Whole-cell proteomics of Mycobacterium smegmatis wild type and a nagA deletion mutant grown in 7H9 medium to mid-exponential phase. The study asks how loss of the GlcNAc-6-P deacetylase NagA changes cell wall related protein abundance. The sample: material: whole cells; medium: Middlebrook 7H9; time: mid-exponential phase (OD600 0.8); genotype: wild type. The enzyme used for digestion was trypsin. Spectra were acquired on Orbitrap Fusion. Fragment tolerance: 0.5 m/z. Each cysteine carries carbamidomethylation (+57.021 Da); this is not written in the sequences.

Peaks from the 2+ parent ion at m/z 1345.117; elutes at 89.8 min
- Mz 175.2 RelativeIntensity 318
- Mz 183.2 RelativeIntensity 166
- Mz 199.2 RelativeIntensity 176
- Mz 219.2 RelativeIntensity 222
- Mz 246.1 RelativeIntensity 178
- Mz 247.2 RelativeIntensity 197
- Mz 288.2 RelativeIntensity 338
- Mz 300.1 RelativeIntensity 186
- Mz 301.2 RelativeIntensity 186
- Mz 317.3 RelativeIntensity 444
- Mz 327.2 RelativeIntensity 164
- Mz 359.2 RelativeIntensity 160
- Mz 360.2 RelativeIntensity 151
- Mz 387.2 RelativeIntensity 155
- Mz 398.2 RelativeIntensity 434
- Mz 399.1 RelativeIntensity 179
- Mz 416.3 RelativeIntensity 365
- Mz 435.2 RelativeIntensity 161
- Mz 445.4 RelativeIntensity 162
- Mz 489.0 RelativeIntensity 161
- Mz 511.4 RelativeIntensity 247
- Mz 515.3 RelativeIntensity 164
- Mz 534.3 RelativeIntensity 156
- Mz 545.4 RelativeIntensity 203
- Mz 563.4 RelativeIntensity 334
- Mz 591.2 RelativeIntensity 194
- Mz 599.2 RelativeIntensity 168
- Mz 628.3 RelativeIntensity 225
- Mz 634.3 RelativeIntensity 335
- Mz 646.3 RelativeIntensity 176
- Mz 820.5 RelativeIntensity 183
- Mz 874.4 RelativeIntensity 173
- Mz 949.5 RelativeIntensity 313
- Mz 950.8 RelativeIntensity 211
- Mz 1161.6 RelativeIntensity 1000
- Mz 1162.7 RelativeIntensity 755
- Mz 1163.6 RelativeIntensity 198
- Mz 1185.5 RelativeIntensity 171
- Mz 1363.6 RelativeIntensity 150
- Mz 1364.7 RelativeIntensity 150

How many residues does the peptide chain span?
A total of 26 residues.

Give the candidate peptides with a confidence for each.
VFSEAGATEVFSTSDPDEGEAFVAAR
Confidence: 99%

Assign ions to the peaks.
1161.6 (y(11)), 1162.7 (y(11) iso1), 317.3 (y(3)), 398.2 (y(4)-H2O), 416.3 (y(4)), 634.3 (y(6)), 563.4 (y(5)), 175.2 (y(1)), 949.5 (y(9)), 219.2 (a(2)), 545.4 (y(5)-H2O), 247.2 (b(2)), 591.2 (b(6)), 300.1 (y(3)-NH3), 820.5 (y(8)), 246.1 (y(2)), 874.4 (b(9)-H2O), 445.4 (b(4)-H2O), 534.3 (b(5)), 1363.6 (y(13)), 1364.7 (y(13) iso1)

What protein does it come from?
Glycolate oxidase FAD-linked subunit (MSMEI_4909, I7FRG0), residues 296 to 321.

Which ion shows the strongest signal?
Peak m/z 1161.6 -> y(11): the last 11 residues (PDEGEAFVAAR), charge 1+.

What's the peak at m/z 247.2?
The signal at m/z 247.2 corresponds to b(2), namely the first 2 residues (VF), charge 1+.